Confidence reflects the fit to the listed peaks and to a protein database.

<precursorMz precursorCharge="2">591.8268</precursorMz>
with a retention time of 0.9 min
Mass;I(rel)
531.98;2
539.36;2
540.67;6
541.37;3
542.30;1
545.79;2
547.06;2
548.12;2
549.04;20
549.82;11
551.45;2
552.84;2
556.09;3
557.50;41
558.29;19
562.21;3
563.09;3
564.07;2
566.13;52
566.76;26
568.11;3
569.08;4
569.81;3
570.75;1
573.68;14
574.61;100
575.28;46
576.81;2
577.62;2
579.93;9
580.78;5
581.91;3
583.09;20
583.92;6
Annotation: 574.61: y5, 583.09: p-H2O^2+
Ranked matches:
* TSLLHGKPSDK	60%
Observed mass: 1181.639 Da

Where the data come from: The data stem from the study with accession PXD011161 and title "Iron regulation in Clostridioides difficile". Sample source (organism): Clostridioides difficile 050-P50-2011. Cells lysed by sonication in urea/thiourea/CHAPS buffer, acetone precipitation, SDS-PAGE with lanes cut into 10 slices, in-gel trypsin digestion; nanoLC (self-packed C18, 80 min acetic acid/acetonitrile gradient) on an Orbitrap Elite. Sample conditions: material: cells (cytoplasmic proteome); genotype: wild type; treatment: low iron; dose: 0.2 µM iron; time: exponential growth phase; medium: Clostridium difficile minimal medium (CDMM). Enzyme: trypsin. Recorded with CID fragmentation (instrument: LTQ Orbitrap Elite). Fragment masses are of low resolution, good to about 0.5 m/z.